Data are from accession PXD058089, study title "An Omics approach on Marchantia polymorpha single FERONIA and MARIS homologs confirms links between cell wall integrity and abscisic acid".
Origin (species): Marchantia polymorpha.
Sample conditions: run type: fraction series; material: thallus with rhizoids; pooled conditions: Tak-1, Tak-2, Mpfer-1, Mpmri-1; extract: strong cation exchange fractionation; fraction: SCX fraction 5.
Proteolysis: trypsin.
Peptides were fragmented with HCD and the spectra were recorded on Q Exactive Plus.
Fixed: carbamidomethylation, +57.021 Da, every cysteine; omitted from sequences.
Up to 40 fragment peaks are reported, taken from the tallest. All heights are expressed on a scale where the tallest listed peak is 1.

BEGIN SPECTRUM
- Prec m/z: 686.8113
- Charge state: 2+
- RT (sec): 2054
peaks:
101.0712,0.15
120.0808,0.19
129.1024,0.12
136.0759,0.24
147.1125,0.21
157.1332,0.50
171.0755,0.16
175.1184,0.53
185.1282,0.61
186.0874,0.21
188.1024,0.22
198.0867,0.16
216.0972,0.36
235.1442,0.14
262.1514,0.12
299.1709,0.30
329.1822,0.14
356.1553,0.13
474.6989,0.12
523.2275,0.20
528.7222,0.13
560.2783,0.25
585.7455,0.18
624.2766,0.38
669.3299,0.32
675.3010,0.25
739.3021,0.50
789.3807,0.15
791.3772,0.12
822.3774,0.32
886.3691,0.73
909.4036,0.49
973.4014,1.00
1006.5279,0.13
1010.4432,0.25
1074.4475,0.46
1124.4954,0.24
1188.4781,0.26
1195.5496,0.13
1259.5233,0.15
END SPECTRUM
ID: IANTSFDTNM[Oxidation]SR, probability 99%
PTMs: oxidation on M10 | Calculated monoisotopic mass: 1371.6089 Da | Mass error: -0.6 ppm | Share of listed intensity explained: 75% | Precursor neutral mass: 1371.608 Da | Order not shown by the fragments: N9-M10
What each peak is: 175.1184 (y1), 262.1514 (y2), 523.2275 (y4), 624.2766 (y5), 739.3021 (y6), 886.3691 (y7), 973.4014 (y8), 1074.4475 (y9), 1259.5233 (y11), 185.1282 (b2), 299.1709 (b3), 560.2783 (y5-CH4SO), 675.3010 (y6-CH4SO), 822.3774 (y7-CH4SO), 909.4036 (y8-CH4SO), 528.7222 (y9-H2O²⁺), 1124.4954 (y10-CH4SO), 585.7455 (y10-H2O²⁺), 157.1332 (a2), 186.0874 (AN internal), 188.1024 (NT-CO internal), 198.0867 (NT-H2O internal), 216.0972 (NT internal), 120.0808 (imm(F))